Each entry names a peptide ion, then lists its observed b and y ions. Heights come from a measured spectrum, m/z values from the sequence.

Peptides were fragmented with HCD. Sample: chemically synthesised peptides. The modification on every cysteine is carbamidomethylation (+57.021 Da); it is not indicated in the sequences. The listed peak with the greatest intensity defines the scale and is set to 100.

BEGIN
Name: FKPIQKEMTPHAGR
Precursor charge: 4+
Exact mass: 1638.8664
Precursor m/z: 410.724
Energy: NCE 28
# peak_mz,Abundance,Annotation
175.1190,5,y(1)
220.6219,6,y(4)²⁺
232.1404,4,y(2)
269.1483,23,y(5)²⁺
276.1707,10,b(2)
303.1775,16,y(3)
319.6721,4,y(6)²⁺
342.8432,2,y(9)³⁺
385.1923,4,y(7)²⁺
385.5294,1,y(10)³⁺
423.2240,11,y(11)³⁺
440.2365,9,y(4)
446.5727,1,b(11)³⁺
449.7136,5,y(8)²⁺
455.5750,100,y(12)³⁺
498.2733,13,y(13)³⁺
513.7611,19,y(9)²⁺
537.2892,28,y(5)
552.2995,1,b(9)²⁺
577.7904,11,y(10)²⁺
634.3324,5,y(11)²⁺
638.3369,7,y(6)
682.8588,3,y(12)²⁺
769.3774,6,y(7)
898.4200,7,y(8)
1026.5149,1,y(9)
END

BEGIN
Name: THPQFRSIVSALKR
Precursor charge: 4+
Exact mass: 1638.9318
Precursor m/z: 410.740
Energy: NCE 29
# peak_mz,Abundance,Annotation
175.1190,17,y(1)
208.6526,2,y(3)²⁺
239.1139,37,b(2)
244.1712,2,y(4)²⁺
287.6872,6,y(5)²⁺
303.2139,8,y(2)
337.2214,4,y(6)²⁺
356.1979,2,b(9)³⁺
384.2010,1,b(6)²⁺
416.2980,9,y(3)
427.7170,2,b(7)²⁺
435.5981,2,y(11)³⁺
467.9490,100,y(12)³⁺
484.2591,7,b(8)²⁺
513.6353,2,y(13)³⁺
515.3300,1,y(9)²⁺
533.7933,2,b(9)²⁺
574.3671,22,y(5)
577.3093,2,b(10)²⁺
588.8642,18,y(10)²⁺
652.8935,25,y(11)²⁺
673.4355,5,y(6)
701.4199,3,y(12)²⁺
END

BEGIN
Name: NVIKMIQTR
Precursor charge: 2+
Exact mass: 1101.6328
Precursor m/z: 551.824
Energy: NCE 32
# peak_mz,Abundance,Annotation
175.1190,14,y(1)
214.1186,62,b(2)
276.1666,4,y(2)
327.2027,13,b(3)
388.7260,16,y(6)²⁺
404.2252,9,y(3)
445.2680,21,y(7)²⁺
494.8022,6,y(8)²⁺
517.3093,26,y(4)
586.3381,4,b(5)
648.3497,81,y(5)
699.4222,2,b(6)
776.4447,100,y(6)
889.5288,80,y(7)
END

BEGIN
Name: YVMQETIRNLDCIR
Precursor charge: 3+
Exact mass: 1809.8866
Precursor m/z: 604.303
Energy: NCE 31
# peak_mz,Abundance,Annotation
175.1190,6,y(1)
263.1390,12,b(2)
288.2030,1,y(2)
448.2337,7,y(3)
473.7480,1,y(7)²⁺
563.2606,2,y(4)
580.8138,5,y(9)²⁺
645.3351,12,y(10)²⁺
676.3447,1,y(5)
709.3644,24,y(11)²⁺
774.8847,100,y(12)²⁺
790.3876,2,y(6)
824.4189,17,y(13)²⁺
END

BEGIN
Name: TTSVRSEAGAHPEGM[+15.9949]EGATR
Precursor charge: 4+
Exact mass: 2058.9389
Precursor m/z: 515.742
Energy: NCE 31
# peak_mz,Abundance,Annotation
203.1026,14,b(2)
276.1666,2,y(2)
347.2037,3,y(3)
404.2252,7,y(4)
416.7116,1,b(8)²⁺
460.8883,1,b(14)³⁺
482.2137,26,y(9)²⁺
533.2678,3,y(5)
549.2703,1,b(11)²⁺
550.7431,1,y(10)²⁺
557.9216,1,y(16)³⁺
590.9445,5,y(17)³⁺
614.7724,2,y(12)²⁺
619.9551,100,y(18)³⁺
650.2910,3,y(13)²⁺
653.6377,32,y(19)³⁺
662.3180,1,b(13)²⁺
690.8287,3,b(14)²⁺
714.8123,1,y(14)²⁺
737.3246,3,y(7)
764.3464,1,b(15)²⁺
866.3672,2,y(8)
960.4745,2,b(10)
963.4200,7,y(9)
END

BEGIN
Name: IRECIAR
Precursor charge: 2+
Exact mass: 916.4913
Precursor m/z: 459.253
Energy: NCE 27
# peak_mz,Abundance,Annotation
175.1190,100,y(1)
270.1924,14,b(2)
399.2350,12,b(3)
402.7109,13,y(6)²⁺
519.2708,17,y(4)
648.3134,63,y(5)
672.3497,27,b(5)
743.3868,90,b(6)
END

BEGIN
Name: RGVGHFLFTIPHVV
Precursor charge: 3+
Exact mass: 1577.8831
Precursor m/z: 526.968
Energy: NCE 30
# peak_mz,Abundance,Annotation
118.0863,10,y(1)
217.1547,9,y(2)
254.1430,57,b(5)²⁺
327.6772,100,b(6)²⁺
354.2136,8,y(3)
370.2197,27,b(4)
384.2192,45,b(7)²⁺
451.2664,71,y(4)
457.7534,12,b(8)²⁺
507.2786,76,b(5)
508.2773,46,b(9)²⁺
564.3504,5,y(5)
564.8193,23,b(10)²⁺
613.3456,17,b(11)²⁺
654.3470,15,b(6)
665.3981,10,y(6)
681.8751,12,b(12)²⁺
767.4311,8,b(7)
812.4665,25,y(7)
925.5505,9,y(8)
1128.6312,12,b(10)
END

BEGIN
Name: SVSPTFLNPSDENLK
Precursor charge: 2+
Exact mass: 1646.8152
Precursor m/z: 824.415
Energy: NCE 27
# peak_mz,Abundance,Annotation
147.1128,3,y(1)
187.1077,16,b(2)
260.1969,2,y(2)
274.1397,11,b(3)
371.1925,1,b(4)
374.2398,3,y(3)
401.7007,1,y(7)²⁺
458.7222,1,y(8)²⁺
472.2402,2,b(5)
503.2824,5,y(4)
515.2642,1,y(9)²⁺
588.7984,1,y(10)²⁺
618.3093,2,y(5)
619.3086,4,b(6)
639.3223,2,y(11)²⁺
687.8486,100,y(12)²⁺
705.3414,4,y(6)
731.3646,61,y(13)²⁺
732.3926,4,b(7)
802.3941,72,y(7)
846.4356,4,b(8)
916.4371,49,y(8)
1029.5211,30,y(9)
1030.5204,10,b(10)
1176.5895,14,y(10)
1274.5900,1,b(12)
1277.6372,7,y(11)
1374.6899,16,y(12)
1388.6328,1,b(13)
1461.7220,7,y(13)
1501.7169,1,b(14)
END

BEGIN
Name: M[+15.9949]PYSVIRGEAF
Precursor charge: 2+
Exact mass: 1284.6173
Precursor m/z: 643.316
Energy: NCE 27
# peak_mz,Abundance,Annotation
166.0863,31,y(1)
237.1234,16,y(2)
245.0954,26,b(2)
408.1588,28,b(3)
432.2258,2,b(7)²⁺
495.1908,5,b(4)
521.2719,4,y(9)²⁺
525.2579,13,b(9)²⁺
560.7764,26,b(10)²⁺
569.7982,28,y(10)²⁺
579.2885,22,y(5)
692.3726,39,y(6)
707.3433,3,b(6)
791.4410,31,y(7)
863.4444,3,b(7)
878.4730,100,y(8)
1041.5364,67,y(9)
1049.5084,6,b(9)
1120.5455,9,b(10)
1138.5891,31,y(10)
END